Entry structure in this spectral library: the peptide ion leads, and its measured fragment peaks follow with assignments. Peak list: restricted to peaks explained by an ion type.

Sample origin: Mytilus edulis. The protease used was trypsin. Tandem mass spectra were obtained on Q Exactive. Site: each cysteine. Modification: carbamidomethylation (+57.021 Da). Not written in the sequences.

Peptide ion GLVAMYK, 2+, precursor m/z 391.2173
72.081:599 immonium V
84.081:167 immonium K-NH3
86.097:789 immonium L/I
101.108:20 immonium K
104.053:109 immonium M
129.102:251 y1-H2O
130.086:137 y1-NH3
136.075:211 immonium Y
143.117:999 a2
147.112:284 y1
171.112:299 b2
175.089:31 internal AM-CO
203.084:55 internal AM
267.115:62 internal MY-CO
270.181:25 b3
292.164:48 y2-H2O
295.110:19 internal MY
302.152:106 internal VAM
310.175:359 y2
441.215:138 y3
512.253:282 y4
611.320:200 y5
ID confidence: 98%

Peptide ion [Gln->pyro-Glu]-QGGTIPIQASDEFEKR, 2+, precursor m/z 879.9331
175.118:111 y1
183.149:157 internal IP-CO
211.143:67 internal IP
215.139:54 internal TI
299.134:63 a4
303.213:100 y2
309.118:238 b4-H2O
327.128:254 b4
339.203:84 internal PIQ
422.203:52 b5-H2O
440.212:57 b5
546.259:23 y9-H2O^2
546.751:50 y9-NH3^2
579.324:28 y4
612.294:24 internal PIQASD
660.332:209 y11^2
708.360:106 y5
910.426:175 y7
981.461:246 y8
1091.514:28 y9-H2O
1092.499:106 y9-NH3
1109.518:269 y9
1222.600:75 y10
1301.641:50 y11-H2O
1319.641:999 y11
ID confidence: 99%